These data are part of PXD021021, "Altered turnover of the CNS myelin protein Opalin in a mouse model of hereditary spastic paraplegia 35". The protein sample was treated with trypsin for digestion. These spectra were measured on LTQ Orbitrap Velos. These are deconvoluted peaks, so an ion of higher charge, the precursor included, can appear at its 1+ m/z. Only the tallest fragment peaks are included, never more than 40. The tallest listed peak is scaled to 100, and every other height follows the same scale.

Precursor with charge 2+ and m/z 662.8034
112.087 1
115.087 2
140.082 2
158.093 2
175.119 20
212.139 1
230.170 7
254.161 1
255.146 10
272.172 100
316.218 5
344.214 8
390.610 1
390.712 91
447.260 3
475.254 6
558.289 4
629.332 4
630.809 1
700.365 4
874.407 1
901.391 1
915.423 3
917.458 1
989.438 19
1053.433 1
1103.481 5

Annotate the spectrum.
175.12: y1; 272.17: y2; 344.21: b1; 475.25: b2; 1053.43: b7; 158.09: y1-NH3; 254.16: y2-H2O; 255.15: y2-NH3; 558.29: b3-CH4SO; 629.33: b4-CH4SO; 700.37: b5-CH4SO; 874.41: b6-CH4SO; 989.44: b7-CH4SO; 316.22: a1; 447.26: a2; 630.81: parent-CH4SO^2+; 112.09: imm R-NH3; 230.17: cleaved tag

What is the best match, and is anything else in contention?
  [TMT6plex]-NMM[Oxidation]AAC[Propionamide]DPR	98%

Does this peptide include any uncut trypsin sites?
No missed cleavages.

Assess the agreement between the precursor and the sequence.
The m/z should be 662.8041 in theory, so the error is -1.1 ppm.